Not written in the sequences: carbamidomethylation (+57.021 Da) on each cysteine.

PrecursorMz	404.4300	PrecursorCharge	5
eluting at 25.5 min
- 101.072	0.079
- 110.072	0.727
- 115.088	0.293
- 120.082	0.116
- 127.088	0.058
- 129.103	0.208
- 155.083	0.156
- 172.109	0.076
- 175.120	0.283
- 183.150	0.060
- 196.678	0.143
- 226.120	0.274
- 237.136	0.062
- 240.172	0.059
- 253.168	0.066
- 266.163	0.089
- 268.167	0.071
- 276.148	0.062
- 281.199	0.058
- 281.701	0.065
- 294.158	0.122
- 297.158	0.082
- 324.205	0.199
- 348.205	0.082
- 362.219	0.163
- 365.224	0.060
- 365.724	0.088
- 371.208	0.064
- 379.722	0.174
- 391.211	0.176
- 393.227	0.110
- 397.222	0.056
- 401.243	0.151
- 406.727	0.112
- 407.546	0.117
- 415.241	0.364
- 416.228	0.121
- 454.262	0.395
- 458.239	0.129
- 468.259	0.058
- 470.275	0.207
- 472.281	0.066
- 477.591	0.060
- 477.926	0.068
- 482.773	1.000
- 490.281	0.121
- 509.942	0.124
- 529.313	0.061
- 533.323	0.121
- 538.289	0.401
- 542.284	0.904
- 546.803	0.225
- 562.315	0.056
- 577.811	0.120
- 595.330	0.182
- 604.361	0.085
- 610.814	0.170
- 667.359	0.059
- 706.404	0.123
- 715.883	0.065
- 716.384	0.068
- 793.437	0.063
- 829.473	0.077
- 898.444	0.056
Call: HKPGLPQAPQGPSPRPPTR
Confidence in the match: 0.99
Mods: none
Calculated mass: 2017.0970 Da
Precursor mass error: +8.2 ppm
Matched intensity: 54%
Backbone bonds with an ion: 10 of 18
Organism: Homo sapiens
Measured neutral mass: 2017.114 Da
Order taken from the database: H1-K2, P3-L5, P6-Q7, P12-S13, P14-R15, P16-T18
Peak annotations:
y1 175.120
y4 470.275
y6^2 362.219
y8^2 454.262
y9^2 482.773
y10^2 546.803
y11^2 595.330
y11^3 397.222
b2 266.163
b5 533.323
b7^2 379.722
b8 829.473
b8^2 415.241
b11^3 371.208
y6-17 706.404
y7-17 793.437
y10-17^2 538.289
b8-17^2 406.727
internal PG-28 127.088
internal PG 155.083
internal PQ 226.120
internal PGL 268.167
internal PQA 297.158
internal PGLP 365.224
imm(Q) 101.072
imm(H) 110.072

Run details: organism=Homo sapiens. Recorded for this sample: strain: HEK293; material: cells; fraction: 04. For digestion, trypsin was used. The data were collected using HCD fragmentation.